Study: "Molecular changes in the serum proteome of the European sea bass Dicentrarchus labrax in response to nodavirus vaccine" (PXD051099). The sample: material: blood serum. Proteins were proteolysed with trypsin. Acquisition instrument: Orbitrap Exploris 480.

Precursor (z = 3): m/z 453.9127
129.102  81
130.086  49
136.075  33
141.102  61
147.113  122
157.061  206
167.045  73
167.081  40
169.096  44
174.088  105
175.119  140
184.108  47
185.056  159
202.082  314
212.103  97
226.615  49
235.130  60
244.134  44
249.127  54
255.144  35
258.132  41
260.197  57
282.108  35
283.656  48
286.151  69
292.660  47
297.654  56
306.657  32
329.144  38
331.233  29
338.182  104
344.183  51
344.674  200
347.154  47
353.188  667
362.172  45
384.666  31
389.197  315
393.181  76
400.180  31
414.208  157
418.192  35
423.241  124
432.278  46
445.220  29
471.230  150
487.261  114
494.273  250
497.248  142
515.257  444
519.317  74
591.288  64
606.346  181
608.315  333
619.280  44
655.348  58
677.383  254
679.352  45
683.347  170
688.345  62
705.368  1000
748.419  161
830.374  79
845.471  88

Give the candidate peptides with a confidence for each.
- REQTPAASSTAIK (prob. 99%)

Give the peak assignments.
129.10 → y1-H2O
130.09 → y1-NH3
147.11 → y1
249.13 → b4-H2O²⁺
258.13 → b4²⁺
260.20 → y2
286.15 → b2
297.65 → b5-H2O²⁺
306.66 → b5²⁺
331.23 → y3
347.15 → internal ASST
414.21 → b3
423.24 → y9²⁺
432.28 → y4
487.26 → a4
497.25 → b4-H2O
515.26 → b4
519.32 → y5
606.35 → y6
655.35 → a6
677.38 → y7
683.35 → b6
748.42 → y8
845.47 → y9

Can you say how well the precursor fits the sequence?
We calculate m/z 453.9124, so the error is +0.6 ppm.

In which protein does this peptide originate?
Serotransferrin (C3TVB1), residues 330 to 342; the same sequence is also encoded elsewhere (other genes: 5).